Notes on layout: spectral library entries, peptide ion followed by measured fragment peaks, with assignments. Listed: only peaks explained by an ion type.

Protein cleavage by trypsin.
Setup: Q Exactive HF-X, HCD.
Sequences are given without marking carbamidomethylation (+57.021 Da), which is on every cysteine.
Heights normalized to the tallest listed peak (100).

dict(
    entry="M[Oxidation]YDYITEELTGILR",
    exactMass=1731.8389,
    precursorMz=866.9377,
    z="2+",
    mz_values=np.array([136.077, 175.122, 215.141, 243.138, 283.114, 311.110, 426.138, 458.314, 559.363, 561.210, 589.204, 672.448, 801.497, 930.542, 1031.586, 1144.670, 1307.730, 1422.762]),
    intensity_values=np.array([18, 21, 13, 16, 41, 41, 54, 12, 14, 16, 31, 11, 19, 22, 100, 43, 24, 26]),
    ann=["Y immonium", "y1", "IT internal", "EL internal", "a2", "b2", "b3", "y4", "y5", "a4", "b4", "y6", "y7", "y8", "y9", "y10", "y11", "y12"]
)
Probability correct: 0.99

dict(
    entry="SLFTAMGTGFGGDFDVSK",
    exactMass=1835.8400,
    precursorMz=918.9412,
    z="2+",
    mz_values=np.array([120.082, 147.115, 173.131, 201.126, 234.147, 348.197, 431.236, 449.246, 502.274, 520.286, 595.320, 824.388, 971.455, 1028.483, 1129.531, 1186.554, 1317.594, 1388.635]),
    intensity_values=np.array([80, 23, 37, 49, 37, 26, 27, 22, 47, 21, 29, 48, 24, 59, 24, 100, 56, 29]),
    ann=["F immonium", "y1", "a2", "b2", "y2", "b3", "b4-H2O", "b4", "b5-H2O", "b5", "y5", "y8", "y9", "y10", "y11", "y12", "y13", "y14"]
)
Probability correct: 0.99

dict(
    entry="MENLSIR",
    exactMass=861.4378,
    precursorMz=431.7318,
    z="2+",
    mz_values=np.array([104.055, 175.121, 233.099, 261.094, 375.240, 488.327, 602.371, 731.415]),
    intensity_values=np.array([74, 50, 53, 31, 28, 26, 100, 60]),
    ann=["M immonium", "y1", "a2", "b2", "y3", "y4", "y5", "y6"]
)
Probability correct: 0.99

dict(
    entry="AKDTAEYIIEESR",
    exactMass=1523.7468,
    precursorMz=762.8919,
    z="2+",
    mz_values=np.array([136.078, 175.122, 183.116, 200.142, 262.155, 293.118, 315.170, 391.203, 416.219, 487.260, 520.242, 616.304, 633.330, 727.372, 746.415, 753.886, 779.370, 892.449, 909.479, 1038.523, 1109.563, 1210.610, 1325.639]),
    intensity_values=np.array([12, 21, 13, 64, 35, 14, 39, 16, 21, 14, 32, 16, 41, 27, 41, 43, 14, 14, 65, 61, 50, 47, 100]),
    ann=["Y immonium", "y1", "b2-NH3", "b2", "y2", "EY internal", "b3", "y3", "b4", "b5", "y4", "b6", "y5", "y12^2+", "y6", "prec-H2O^2+", "b7", "b8", "y7", "y8", "y9", "y10", "y11"]
)
Probability correct: 0.99

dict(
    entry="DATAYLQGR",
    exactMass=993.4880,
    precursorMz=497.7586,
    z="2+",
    mz_values=np.array([101.073, 136.078, 145.099, 155.083, 159.079, 173.094, 175.122, 187.074, 232.144, 260.128, 270.112, 288.123, 318.149, 318.681, 336.160, 341.150, 343.177, 359.160, 360.204, 395.720, 431.239, 473.289, 488.753, 504.213, 636.355, 707.393, 808.443]),
    intensity_values=np.array([3, 12, 16, 7, 38, 14, 5, 32, 13, 3, 34, 19, 3, 6, 4, 24, 4, 5, 26, 11, 5, 57, 5, 3, 100, 59, 32]),
    ann=["Q immonium", "Y immonium", "AT-CO internal", "AT-H2O internal", "a2", "AT internal", "y1", "b2", "y2", "a3", "b3-H2O", "b3", "TAY-H2O internal", "y5^2+", "TAY internal", "b4-H2O", "y3-NH3", "b4", "y3", "y7-H2O^2+", "y8-H2O^2+", "y4", "prec-H2O^2+", "b5-H2O", "y5", "y6", "y7"]
)
Probability correct: 0.99

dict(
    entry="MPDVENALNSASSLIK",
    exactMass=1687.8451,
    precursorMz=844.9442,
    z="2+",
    mz_values=np.array([104.055, 129.104, 147.115, 213.090, 260.200, 312.160, 315.171, 344.131, 415.205, 441.204, 443.201, 572.245, 705.425, 779.421, 819.467, 835.937, 836.432, 932.557, 1003.590, 1117.633, 1246.682, 1460.773]),
    intensity_values=np.array([53, 60, 79, 70, 41, 68, 34, 98, 65, 52, 70, 55, 49, 89, 100, 33, 58, 93, 67, 91, 97, 35]),
    ann=["M immonium", "y1-H2O", "y1", "PD internal", "y2", "PDV internal", "LNS internal", "b3", "a4", "PDVE internal", "b4", "b5", "y7", "y15^2+", "y8", "prec-H2O^2+", "prec-NH3^2+", "y9", "y10", "y11", "y12", "y14"]
)
Probability correct: 0.99